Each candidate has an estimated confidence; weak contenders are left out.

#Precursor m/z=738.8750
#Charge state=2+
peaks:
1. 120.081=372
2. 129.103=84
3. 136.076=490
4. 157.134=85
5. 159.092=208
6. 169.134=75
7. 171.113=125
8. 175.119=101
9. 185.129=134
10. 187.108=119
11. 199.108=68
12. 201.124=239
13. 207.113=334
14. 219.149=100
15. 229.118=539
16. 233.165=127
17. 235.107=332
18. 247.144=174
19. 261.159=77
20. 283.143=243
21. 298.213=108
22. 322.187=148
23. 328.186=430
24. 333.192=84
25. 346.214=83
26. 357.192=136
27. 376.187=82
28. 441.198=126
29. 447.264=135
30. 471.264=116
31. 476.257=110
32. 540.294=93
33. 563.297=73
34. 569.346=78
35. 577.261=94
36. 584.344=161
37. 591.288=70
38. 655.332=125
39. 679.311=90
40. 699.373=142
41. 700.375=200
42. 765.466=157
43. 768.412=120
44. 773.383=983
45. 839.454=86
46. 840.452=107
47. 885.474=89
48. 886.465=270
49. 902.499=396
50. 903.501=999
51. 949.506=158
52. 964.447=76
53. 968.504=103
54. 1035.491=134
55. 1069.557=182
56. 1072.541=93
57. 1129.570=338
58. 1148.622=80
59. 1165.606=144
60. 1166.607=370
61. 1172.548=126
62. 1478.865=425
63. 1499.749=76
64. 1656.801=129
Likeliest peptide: AYIGWIPVDEWK (prob. 0.90)
Chemical formula: C73H101N15O18 | Calculated mass: 1475.7449 Da | Share of listed intensity explained: 30% | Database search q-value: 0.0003 | Protein: CREG-like beta-barrel domain-containing protein (SMACR_05242, A0A8S8ZVR1) | Position in protein: 302-313 | Observed mass: 1475.735 Da | Stretches of unproven order: A1-Y2, P7-V8, D9-E10, W11-K12
Fragment matches:
y6 773.383
immonium Y 136.076
y9 1129.570
a2 207.113
b2 235.107
y7 886.465
immonium W 159.092
internal IGW 357.192
internal PVDE 441.198
y4 577.261
y8 1072.541
y2 333.192
y1-H2O 129.103
a5 563.297
b5 591.288

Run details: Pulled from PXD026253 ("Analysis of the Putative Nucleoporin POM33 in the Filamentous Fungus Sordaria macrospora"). Sample: Sordaria macrospora. Sample details: material: mycelium; medium: biomalt maize medium (BMM), liquid; time: 3 days growth; extract: anti-TagRFP-T pulldown, in-gel tryptic digest. The digest was prepared with trypsin. Instrument: Q Exactive HF. Fragments with a clear isotope pattern were recalculated as singly charged ions.